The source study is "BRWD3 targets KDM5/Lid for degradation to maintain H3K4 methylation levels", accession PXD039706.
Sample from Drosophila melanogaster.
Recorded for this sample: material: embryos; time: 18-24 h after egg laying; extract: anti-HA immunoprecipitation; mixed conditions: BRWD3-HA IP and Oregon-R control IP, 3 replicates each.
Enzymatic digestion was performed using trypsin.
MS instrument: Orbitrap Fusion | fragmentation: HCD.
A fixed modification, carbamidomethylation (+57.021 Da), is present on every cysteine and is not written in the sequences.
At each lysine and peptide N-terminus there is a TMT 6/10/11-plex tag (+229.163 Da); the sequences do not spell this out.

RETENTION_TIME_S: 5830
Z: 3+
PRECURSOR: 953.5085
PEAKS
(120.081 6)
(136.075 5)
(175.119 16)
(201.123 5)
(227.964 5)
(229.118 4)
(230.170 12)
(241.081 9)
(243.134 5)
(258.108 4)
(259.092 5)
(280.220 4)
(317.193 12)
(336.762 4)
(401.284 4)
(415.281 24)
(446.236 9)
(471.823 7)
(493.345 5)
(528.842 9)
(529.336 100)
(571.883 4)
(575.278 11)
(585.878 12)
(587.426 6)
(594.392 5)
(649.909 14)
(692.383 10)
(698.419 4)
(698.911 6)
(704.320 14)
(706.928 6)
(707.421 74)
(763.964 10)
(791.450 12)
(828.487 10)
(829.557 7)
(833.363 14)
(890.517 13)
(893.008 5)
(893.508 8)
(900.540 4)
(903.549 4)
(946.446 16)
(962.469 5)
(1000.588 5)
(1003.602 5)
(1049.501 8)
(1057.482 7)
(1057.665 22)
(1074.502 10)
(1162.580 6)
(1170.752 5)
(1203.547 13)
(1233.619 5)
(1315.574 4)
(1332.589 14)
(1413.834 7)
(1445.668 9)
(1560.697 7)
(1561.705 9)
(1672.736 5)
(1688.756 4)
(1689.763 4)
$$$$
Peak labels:
- 175.12: y1 +R
- 317.19: y3 +AA
- 446.24: y4 +E
- 575.28: y5 +E
- 704.32: y6 +E
- 833.36: y7 +E
- 946.45: y8 +L
- 1074.50: y9 +Q
- 1203.55: y10 +E
- 1332.59: y11 +E
- 1445.67: y12 +L
- 1560.70: y13 +D
- 1688.76: y14 +Q
- 587.43: b1 +K
- 829.56: b3 +LE
- 415.28: b3++
- 471.82: b4++ +L
- 1057.67: b5 +N(deam)
- 529.34: b5++
- 1170.75: b6 +I
- 585.88: b6++
- 649.91: b7++ +Q
- 1413.83: b8 +D
- 707.42: b8++
- 763.96: b9++ +L
- 828.49: b10++ +E
- 893.01: b11++ +E
- 1057.48: y9-NH3
- 1315.57: y11-NH3
- 698.42: b8-H2O++
- 698.91: b8-NH3++
- 201.12: internal LN(deam)-CO
- 229.12: internal LN(deam)
- 241.08: internal EE-H2O
- 243.13: internal LE
- 258.11: internal EQ
- 259.09: internal EE
- 230.17: cleaved tag
- 893.51: b11++ M+1
- 1561.71: y13 M+1
- 1689.76: y14 M+1
Potential peptides:
* KLELN(deam)IQDLEEQLEEEEAAR	99%
Mods: deamidation on N5; Molecular formula: C117[13C]8H206N28[15N]2O45; Monoisotopic mass: 2857.4962 Da; Explained intensity: 80%; Observed mass: 2857.504 Da